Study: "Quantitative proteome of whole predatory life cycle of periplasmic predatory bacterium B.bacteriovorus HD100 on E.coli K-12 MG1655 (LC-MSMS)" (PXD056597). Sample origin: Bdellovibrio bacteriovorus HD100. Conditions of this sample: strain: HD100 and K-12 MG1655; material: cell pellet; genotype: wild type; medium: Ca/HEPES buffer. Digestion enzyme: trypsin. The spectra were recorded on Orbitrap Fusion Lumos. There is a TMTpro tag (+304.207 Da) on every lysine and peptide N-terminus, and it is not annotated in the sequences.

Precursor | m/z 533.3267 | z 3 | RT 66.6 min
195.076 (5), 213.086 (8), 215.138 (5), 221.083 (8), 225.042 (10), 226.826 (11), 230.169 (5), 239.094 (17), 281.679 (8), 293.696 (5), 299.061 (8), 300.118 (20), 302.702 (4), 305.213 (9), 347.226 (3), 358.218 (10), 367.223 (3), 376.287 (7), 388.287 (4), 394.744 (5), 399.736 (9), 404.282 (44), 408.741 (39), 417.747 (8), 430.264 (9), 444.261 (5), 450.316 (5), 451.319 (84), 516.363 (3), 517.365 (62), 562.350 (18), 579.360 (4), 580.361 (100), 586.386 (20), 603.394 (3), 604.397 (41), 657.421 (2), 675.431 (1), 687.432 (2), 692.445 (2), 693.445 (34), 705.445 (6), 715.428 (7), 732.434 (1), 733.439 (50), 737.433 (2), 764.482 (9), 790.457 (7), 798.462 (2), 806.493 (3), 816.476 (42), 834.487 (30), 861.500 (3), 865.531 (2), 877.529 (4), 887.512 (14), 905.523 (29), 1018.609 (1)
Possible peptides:
  VLSETALEK [confident, 99%]
Mods: only the fixed ones; Formula: C59[13C]14H126N12[15N]4O22; Monoisotopic mass: 1596.9584 Da; Matched intensity: 73%; Bonds covered: 8 of 8; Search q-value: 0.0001; Organism: Bdellovibrio bacteriovorus; Stretches of unproven order: none
Annotated peaks: 451.319 y1 +K; 580.361 y2 +E; 693.445 y3 +L; 347.226 y3^2+; 764.482 y4 +A; 865.531 y5 +T; 404.282 b1 +V; 517.365 b2 +L; 604.397 b3 +S; 733.439 b4 +E; 834.487 b5 +T; 905.523 b6 +A; 1018.609 b7 +L; 562.350 y2-H2O; 281.679 y2-H2O^2+; 675.431 y3-H2O; 586.386 b3-H2O; 715.428 b4-H2O; 816.476 b5-H2O; 887.512 b6-H2O; 376.287 a1; 705.445 a4; 806.493 a5; 877.529 a6; 305.213 whole tag